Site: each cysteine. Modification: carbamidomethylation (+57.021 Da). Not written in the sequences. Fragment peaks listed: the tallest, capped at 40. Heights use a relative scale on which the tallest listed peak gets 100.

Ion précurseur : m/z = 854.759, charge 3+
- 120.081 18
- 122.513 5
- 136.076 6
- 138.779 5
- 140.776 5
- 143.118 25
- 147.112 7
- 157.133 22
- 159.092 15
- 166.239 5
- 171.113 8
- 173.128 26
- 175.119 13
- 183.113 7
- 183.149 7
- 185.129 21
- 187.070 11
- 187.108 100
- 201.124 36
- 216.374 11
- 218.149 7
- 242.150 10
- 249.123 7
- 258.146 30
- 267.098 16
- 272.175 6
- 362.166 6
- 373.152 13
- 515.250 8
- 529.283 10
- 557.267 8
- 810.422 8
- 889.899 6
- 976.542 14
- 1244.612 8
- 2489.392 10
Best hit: ALGEWLAQTHHLDVTFVDIDNPA
Estimated probability: 0.60
Other contenders: other (0.40)
Precursor neutral mass: 2561.255 Da
Peak labels:
imm F	120.081
a2	157.133
imm W	159.092
b2	185.129
y2	187.108
b3	242.150
GEW internal	373.152
b5	557.267
b11	1244.612

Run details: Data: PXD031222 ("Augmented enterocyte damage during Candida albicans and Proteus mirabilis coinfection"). Organisms in this study: Candida albicans and Proteus mirabilis HI4320. Experimental condition: strain: HI4320; medium: KBM cell culture medium; treatment: none (unconditioned medium); time: 5 h. The proteins had been digested by trypsin. Acquired on Q Exactive HF.